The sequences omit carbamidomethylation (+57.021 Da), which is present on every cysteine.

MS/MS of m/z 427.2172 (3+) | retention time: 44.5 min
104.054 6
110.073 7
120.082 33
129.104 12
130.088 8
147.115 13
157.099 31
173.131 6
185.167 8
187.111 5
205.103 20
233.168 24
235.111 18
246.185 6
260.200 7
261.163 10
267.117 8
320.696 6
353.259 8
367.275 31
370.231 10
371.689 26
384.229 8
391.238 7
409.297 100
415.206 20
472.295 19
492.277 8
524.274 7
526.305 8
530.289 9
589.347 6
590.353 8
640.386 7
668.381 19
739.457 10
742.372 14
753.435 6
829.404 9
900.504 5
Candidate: TMM[Oxidation]FNIHELK - 0.95
Chemical formula: C56H90N14O16S2; Error: +15.4 ppm; From protein: Glycerol kinase (glpK, A0AAW9JWM7); Location: 189-198; Species: Carnobacterium maltaromaticum; Precursor neutral mass: 1278.630 Da; Residues the ladder does not order: T1-M2, N5-I6, H7-E8
Peaks accounted for:
104.05	Imm-M
110.07	Imm-H
120.08	Imm-F
129.10	y1-H2O+
130.09	y1-NH3+
147.12	y1+
205.10	a2+
260.20	y2+
492.28	y8-CH4SO++
524.27	y8++
526.31	y4+
753.44	y6+
900.50	y7+

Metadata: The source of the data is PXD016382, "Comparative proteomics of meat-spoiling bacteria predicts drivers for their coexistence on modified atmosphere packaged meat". The sample: material: bacterial cells; medium: meat simulation medium; time: exponential growth phase. Cleavage enzyme: trypsin. Spectra from Q Exactive HF-X, fragmentation method HCD.